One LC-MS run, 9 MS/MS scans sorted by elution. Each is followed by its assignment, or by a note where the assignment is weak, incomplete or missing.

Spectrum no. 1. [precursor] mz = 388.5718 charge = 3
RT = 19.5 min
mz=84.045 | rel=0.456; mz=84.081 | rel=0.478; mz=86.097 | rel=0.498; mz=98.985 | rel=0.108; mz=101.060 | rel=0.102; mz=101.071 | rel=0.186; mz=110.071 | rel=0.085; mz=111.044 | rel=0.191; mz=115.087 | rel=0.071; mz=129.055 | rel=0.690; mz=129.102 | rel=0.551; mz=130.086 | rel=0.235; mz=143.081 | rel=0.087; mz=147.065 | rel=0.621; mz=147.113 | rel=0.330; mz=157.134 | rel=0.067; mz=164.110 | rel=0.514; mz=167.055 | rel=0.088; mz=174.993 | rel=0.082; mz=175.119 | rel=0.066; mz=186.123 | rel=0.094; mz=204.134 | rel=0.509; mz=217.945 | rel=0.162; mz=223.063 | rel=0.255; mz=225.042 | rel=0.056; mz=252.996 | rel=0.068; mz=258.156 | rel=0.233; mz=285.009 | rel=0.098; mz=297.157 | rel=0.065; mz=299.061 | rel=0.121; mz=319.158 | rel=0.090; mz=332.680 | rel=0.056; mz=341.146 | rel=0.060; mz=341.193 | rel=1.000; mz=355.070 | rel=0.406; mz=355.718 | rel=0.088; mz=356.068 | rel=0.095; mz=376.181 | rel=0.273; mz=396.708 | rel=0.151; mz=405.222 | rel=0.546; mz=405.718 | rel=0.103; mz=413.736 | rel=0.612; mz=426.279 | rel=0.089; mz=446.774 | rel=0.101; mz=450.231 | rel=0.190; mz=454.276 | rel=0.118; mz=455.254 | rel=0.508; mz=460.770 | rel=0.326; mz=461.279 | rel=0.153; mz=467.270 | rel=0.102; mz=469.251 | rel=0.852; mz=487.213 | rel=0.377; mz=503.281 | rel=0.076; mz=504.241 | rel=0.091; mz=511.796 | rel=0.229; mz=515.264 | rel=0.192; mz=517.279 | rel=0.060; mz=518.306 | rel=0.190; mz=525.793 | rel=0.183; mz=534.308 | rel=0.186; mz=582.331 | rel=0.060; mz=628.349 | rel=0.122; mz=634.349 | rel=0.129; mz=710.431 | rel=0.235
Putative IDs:
1. RTPVPVRGGPK (prob. 90%)
Fragment annotation: 84.081 immonium K-17 | 129.102 y1-18 | 130.086 y1-17 | 147.113 y1 | 258.156 b2 | 355.718 y7(2+) | 426.279 a4 | 454.276 b4 | 460.770 b9(2+) | 534.308 b5-17 | 710.431 y7

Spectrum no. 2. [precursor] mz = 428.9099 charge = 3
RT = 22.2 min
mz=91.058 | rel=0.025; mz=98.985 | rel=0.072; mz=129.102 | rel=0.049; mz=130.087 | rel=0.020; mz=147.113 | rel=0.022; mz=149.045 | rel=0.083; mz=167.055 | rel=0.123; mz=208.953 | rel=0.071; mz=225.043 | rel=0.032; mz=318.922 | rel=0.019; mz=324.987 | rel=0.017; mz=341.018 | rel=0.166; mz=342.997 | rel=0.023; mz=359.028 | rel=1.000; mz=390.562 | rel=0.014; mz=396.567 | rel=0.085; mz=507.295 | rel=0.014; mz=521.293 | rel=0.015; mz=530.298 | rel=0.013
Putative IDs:
1. KAPKEDIDAAVK (prob. 60%)
Fragment annotation: 129.102 y1-18 | 130.087 y1-17 | 147.113 y1

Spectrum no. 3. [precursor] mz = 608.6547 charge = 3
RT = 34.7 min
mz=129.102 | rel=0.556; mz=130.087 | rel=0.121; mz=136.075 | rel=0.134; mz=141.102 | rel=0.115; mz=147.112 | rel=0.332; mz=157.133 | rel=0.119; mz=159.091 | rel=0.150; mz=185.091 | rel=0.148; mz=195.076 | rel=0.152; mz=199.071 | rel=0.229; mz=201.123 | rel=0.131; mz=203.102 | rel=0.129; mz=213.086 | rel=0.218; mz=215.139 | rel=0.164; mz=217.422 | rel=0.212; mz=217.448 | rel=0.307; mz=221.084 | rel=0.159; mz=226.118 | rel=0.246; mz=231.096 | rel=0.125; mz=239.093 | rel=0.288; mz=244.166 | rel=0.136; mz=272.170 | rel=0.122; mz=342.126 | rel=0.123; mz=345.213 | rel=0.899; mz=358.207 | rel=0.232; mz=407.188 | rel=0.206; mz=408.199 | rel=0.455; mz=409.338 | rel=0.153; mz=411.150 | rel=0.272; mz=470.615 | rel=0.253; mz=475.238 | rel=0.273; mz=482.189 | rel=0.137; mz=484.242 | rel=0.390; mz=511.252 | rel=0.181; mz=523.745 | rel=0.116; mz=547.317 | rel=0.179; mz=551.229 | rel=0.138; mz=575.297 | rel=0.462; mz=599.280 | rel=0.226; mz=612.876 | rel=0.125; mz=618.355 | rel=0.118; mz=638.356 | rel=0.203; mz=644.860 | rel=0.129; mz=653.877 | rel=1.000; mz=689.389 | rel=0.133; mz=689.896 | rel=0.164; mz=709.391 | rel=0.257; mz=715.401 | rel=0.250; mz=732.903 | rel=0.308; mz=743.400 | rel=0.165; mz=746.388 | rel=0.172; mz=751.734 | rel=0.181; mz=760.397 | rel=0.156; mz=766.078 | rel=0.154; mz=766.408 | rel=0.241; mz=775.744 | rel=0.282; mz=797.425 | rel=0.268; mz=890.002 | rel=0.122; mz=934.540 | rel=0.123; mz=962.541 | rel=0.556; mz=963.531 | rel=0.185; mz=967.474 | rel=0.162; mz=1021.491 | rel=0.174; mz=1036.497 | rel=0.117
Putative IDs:
1. ETESAPGSPRAVTPVPTK (prob. 90%)
Fragment annotation: 129.102 y1-18 | 130.087 y1-17 | 147.112 y1 | 203.102 a2 | 213.086 b2-18 | 226.118 int. APG | 231.096 b2 | 342.126 b3-18 | 345.213 y3 | 644.860 y13-18(2+) | 653.877 y13(2+) | 689.389 y14(2+) | 689.896 y14(2+) M+1 | 732.903 y15(2+) | 797.425 y16(2+)

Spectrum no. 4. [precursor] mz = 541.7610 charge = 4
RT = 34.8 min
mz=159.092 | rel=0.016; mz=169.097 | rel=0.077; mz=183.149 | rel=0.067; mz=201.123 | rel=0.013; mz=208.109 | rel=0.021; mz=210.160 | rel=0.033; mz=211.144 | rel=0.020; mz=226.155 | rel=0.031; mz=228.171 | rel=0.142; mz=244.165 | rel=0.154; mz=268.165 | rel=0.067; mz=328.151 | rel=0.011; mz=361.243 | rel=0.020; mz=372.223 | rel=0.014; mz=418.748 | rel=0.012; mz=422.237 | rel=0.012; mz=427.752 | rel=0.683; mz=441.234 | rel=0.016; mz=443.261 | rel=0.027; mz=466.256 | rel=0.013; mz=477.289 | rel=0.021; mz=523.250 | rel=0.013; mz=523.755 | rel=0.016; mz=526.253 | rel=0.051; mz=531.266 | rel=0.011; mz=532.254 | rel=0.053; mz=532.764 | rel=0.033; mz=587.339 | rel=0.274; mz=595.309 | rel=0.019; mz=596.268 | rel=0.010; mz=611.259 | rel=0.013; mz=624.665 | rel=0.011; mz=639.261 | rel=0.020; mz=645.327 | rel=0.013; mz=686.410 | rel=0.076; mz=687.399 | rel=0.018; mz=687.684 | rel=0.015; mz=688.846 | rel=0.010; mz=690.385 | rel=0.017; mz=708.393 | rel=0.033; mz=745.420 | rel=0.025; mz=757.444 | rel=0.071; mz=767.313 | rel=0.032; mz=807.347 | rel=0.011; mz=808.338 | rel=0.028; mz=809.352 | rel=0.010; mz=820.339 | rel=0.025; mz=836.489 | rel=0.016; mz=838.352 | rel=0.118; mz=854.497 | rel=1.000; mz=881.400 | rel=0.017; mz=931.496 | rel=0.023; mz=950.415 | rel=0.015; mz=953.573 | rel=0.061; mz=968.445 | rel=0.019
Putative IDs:
1. GSERPSSSSGSDVWAEERIK (prob. 60%)
Fragment annotation: 159.092 immonium W | 466.256 y7(2+) | 596.268 b6-18 | 645.327 y11(2+) | 688.846 y12(2+) | 745.420 y6 | 931.496 y7
Looks chimeric with: KVPAVPETLK/2 at m/z 541.33, with 228.171 b2 | 361.243 y3 | 587.339 y5 | 686.410 y6 | 757.444 y7 | 854.497 y8 | 953.573 y9

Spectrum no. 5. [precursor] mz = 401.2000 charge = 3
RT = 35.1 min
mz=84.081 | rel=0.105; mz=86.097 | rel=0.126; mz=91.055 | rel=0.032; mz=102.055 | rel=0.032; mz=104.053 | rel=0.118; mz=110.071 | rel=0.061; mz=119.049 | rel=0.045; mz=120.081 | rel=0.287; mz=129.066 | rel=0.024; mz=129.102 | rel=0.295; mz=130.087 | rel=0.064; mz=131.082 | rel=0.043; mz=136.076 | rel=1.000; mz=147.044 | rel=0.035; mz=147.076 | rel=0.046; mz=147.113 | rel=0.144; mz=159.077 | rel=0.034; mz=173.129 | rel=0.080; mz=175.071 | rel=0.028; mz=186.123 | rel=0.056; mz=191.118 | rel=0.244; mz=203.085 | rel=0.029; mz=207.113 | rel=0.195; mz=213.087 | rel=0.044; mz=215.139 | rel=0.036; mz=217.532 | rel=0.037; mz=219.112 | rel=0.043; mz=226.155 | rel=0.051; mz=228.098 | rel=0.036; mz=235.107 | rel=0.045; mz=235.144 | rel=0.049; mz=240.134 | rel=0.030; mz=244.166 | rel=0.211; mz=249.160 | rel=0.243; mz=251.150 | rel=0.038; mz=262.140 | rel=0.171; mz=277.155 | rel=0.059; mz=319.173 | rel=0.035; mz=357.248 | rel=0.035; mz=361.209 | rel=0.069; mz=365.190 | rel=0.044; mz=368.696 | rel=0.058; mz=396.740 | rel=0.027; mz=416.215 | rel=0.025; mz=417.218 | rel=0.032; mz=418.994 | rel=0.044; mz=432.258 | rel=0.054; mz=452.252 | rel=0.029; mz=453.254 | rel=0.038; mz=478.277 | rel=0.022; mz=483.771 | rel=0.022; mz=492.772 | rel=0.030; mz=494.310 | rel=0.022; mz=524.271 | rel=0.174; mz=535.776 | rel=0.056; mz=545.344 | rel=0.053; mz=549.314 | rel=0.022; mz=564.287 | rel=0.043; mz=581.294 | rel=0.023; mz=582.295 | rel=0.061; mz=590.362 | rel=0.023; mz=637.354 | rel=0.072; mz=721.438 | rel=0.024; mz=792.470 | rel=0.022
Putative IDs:
1. MPDMHFKAPK (prob. 90%)
Fragment annotation: 84.081 immonium K-17 | 104.053 immonium M | 110.071 immonium H | 120.081 immonium F | 129.102 y1-18 | 130.087 y1-17 | 147.113 y1 | 226.155 y2-18 | 244.166 y2 | 535.776 y9(2+) | 590.362 y5

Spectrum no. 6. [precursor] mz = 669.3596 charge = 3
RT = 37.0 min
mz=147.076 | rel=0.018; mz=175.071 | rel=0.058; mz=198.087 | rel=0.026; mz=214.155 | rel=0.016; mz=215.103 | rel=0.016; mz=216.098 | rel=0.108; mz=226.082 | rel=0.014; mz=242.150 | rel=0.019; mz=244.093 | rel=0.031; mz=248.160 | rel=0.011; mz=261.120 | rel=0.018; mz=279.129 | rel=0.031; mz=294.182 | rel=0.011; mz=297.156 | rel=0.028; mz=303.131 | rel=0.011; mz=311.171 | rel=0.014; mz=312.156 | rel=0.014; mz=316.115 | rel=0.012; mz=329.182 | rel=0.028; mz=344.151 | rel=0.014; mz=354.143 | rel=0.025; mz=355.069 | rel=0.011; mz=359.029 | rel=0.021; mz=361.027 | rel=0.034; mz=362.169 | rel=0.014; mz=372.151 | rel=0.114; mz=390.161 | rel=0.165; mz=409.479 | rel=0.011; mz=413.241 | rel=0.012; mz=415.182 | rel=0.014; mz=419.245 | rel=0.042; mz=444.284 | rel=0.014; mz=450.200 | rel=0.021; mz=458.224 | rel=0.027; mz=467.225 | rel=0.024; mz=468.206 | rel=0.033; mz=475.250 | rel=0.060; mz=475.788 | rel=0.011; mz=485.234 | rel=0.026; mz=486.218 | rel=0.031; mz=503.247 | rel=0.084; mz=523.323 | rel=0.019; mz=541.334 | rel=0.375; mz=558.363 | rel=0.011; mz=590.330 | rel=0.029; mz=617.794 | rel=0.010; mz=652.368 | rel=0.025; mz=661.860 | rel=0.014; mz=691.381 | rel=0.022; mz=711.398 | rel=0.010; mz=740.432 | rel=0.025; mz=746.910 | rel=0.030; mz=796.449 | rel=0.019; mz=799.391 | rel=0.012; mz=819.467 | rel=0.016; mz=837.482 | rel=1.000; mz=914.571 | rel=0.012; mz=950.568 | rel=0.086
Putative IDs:
1. VDEAVAVLQAHQAKEAAQK (prob. 90%)
Fragment annotation: 215.103 b2 | 329.182 y3-17 | 344.151 b3 | 415.182 b4 | 661.860 y12(2+) | 711.398 y13(2+) | 746.910 y14(2+) | 796.449 y15(2+)

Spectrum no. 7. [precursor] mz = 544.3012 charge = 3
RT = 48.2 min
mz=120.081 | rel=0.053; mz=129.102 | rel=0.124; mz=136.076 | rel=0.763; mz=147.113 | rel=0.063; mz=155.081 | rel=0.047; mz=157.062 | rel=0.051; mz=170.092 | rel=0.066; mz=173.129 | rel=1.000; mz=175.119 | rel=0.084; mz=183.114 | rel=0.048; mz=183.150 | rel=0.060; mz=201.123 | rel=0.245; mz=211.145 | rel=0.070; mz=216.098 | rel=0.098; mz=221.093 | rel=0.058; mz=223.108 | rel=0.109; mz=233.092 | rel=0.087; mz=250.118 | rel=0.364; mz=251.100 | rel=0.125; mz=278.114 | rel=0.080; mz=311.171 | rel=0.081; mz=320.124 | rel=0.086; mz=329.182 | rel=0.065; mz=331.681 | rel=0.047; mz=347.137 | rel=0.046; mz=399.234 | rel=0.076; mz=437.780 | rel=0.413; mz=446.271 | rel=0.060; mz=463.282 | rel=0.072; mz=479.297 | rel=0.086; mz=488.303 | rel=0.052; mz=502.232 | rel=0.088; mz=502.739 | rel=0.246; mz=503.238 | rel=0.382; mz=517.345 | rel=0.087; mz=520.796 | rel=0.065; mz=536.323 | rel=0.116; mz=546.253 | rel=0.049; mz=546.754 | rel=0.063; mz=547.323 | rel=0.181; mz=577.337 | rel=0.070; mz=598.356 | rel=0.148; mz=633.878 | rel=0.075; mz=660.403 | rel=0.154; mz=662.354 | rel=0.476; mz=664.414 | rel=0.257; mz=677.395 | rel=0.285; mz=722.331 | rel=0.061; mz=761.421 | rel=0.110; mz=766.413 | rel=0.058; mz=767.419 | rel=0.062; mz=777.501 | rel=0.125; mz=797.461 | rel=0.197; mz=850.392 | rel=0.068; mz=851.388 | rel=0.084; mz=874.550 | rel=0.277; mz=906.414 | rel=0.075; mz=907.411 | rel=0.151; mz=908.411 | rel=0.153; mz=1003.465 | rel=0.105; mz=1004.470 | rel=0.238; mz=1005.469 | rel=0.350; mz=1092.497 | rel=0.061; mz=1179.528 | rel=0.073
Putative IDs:
1. NYSLIDKHLTLSAR (prob. 99%)
Fragment annotation: 136.076 immonium Y | 175.119 y1 | 250.118 a2 | 278.114 b2 | 347.137 b3-18 | 399.234 y7(2+) | 446.271 y4 | 463.282 y8(2+) | 520.796 y9(2+) | 547.323 y5 | 577.337 y10(2+) | 633.878 y11(2+) | 660.403 y6 | 677.395 y12(2+) | 797.461 y7

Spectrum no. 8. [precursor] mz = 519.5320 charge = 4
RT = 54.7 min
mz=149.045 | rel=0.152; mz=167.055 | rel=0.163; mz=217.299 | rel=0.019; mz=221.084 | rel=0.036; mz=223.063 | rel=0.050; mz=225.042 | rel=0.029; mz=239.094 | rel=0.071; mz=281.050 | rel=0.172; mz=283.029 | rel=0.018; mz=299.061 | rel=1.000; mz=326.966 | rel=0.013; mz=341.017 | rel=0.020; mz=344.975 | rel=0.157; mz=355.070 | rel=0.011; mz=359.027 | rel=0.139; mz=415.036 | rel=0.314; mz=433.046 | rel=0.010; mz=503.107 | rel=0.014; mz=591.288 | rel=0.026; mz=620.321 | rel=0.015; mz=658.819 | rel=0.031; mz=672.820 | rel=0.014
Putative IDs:
1. GSLGKDTTSPMELAALEKVK (prob. 60%)
Fragment annotation: no assignments

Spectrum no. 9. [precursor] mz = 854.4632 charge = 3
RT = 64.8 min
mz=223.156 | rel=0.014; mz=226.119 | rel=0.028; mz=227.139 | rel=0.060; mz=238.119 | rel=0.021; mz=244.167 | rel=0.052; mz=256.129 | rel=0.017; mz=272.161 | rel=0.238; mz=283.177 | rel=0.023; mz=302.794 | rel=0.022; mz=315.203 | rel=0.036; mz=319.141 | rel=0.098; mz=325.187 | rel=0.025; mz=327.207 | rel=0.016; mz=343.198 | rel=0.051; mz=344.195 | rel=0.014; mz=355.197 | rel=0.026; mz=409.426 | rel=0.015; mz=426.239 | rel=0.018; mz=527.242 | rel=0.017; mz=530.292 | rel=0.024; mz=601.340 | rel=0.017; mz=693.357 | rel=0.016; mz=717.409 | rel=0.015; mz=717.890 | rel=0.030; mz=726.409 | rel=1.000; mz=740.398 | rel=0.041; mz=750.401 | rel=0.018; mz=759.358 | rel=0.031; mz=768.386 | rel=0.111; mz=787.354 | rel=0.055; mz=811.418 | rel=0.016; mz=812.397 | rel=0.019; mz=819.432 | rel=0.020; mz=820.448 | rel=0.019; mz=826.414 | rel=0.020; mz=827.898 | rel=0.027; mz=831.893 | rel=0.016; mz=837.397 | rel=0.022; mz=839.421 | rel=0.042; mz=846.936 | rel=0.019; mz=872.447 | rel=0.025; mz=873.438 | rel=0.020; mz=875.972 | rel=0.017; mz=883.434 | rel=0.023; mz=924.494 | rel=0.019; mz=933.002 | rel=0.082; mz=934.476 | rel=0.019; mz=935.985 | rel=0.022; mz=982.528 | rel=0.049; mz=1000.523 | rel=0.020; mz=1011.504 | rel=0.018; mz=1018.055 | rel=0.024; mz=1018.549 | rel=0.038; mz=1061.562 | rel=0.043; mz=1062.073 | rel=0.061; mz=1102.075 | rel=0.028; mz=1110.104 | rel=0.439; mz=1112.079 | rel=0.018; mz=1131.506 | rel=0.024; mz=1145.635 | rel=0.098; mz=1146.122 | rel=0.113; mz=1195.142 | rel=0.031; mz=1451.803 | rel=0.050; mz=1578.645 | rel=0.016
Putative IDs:
1. TAVAPSAVNLADPRTPAASAVNLAGAR (prob. 90%)
Fragment annotation: 238.119 int. APS-18 | 244.167 a3 | 256.129 int. APS | 272.161 b3 | 315.203 a4 | 325.187 b4-18 | 343.198 b4 | 355.197 int. VAPS | 601.340 y6 | 717.409 y15-18(2+) | 717.890 y15-17(2+) | 726.409 y15(2+) | 811.418 b9 | 819.432 y17(2+) | 875.972 y18(2+) | 924.494 y19-17(2+) | 933.002 y19(2+) | 982.528 y20(2+) | 1018.055 y21(2+) | 1018.549 y21(2+) M+1 | 1061.562 y22(2+) | 1062.073 y22(2+) M+1 | 1110.104 y23(2+) | 1145.635 y24(2+) | 1195.142 y25(2+) | 1451.803 y15

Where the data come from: Sample source (organism): Mus musculus. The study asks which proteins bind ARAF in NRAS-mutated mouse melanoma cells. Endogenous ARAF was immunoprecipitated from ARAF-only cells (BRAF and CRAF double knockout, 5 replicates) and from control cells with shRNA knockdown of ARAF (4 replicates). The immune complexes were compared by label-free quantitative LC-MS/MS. Recorded for this sample: strain: NRAS-mutated mouse melanoma cells; material: cultured melanoma cells; medium: HAM F-12 with 10% fetal bovine serum; extract: anti-ARAF immunoprecipitation, on-bead tryptic digest. Digestion of the proteins employed trypsin. Instrument: Q Exactive HF-X (fragmentation by HCD).